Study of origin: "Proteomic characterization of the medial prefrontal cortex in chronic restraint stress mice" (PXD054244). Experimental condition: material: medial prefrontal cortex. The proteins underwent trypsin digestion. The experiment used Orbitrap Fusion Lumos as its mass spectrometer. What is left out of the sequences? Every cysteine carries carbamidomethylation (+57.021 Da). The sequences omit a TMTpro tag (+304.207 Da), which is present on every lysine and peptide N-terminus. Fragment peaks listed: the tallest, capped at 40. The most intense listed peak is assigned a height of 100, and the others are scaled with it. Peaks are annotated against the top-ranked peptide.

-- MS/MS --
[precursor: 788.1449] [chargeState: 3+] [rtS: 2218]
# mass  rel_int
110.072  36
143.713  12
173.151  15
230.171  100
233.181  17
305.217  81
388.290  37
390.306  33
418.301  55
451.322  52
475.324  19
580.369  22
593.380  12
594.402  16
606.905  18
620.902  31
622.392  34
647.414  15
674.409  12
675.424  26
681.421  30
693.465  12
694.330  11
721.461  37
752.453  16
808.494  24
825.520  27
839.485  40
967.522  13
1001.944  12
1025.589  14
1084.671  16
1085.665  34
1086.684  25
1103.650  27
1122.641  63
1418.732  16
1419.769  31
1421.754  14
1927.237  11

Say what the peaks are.
whole tag 305.217; a1 390.306; b1 418.301; y1 451.322; b2 475.324; y2 580.369; a3 594.402; b6(2+) 620.902; b3 622.392; y3 681.421; a4 693.465; b4 721.461; y4 752.453; b5 808.494; y5 839.485; y7 1025.589; y8 1122.641

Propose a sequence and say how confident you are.
LGFVSKPSVSATEK
How sure: 99%